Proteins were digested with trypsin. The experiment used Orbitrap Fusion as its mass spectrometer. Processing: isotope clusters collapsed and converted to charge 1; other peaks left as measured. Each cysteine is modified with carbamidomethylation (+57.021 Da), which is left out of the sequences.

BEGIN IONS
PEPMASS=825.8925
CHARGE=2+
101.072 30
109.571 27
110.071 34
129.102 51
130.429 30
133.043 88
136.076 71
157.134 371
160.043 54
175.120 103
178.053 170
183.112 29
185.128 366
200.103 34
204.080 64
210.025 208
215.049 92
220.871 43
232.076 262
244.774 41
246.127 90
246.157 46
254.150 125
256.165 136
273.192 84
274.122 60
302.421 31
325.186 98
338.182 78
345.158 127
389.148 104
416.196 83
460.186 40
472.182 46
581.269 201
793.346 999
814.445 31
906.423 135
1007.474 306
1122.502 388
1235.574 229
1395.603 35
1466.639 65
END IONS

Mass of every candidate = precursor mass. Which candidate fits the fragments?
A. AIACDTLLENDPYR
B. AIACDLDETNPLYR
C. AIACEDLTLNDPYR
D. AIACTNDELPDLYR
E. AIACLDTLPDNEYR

Chosen: E (AIACLDTLPDNEYR). The number of matched b and y ions is 10 for A, 9 for B, 8 for C, 8 for D and 13 for E.

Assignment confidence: 90%
Close rivals: AIACLESLPDNEYR [5%]
Annotation, taking the likeliest candidate: 175.120 y1; 338.182 y2; 581.269 y4; 793.346 y6; 906.423 y7; 1007.474 y8; 1122.502 y9; 1235.574 y10; 1395.603 y11; 1466.639 y12; 185.128 b2; 256.165 b3; 416.196 b4; 157.134 a2; 204.080 internal AC-CO; 232.076 internal AC; 246.127 internal CL-CO; 274.122 internal CL; 345.158 internal IAC; 389.148 internal CLD; 460.186 internal ACLD; 133.043 imm(C(cam)); 136.076 imm(Y)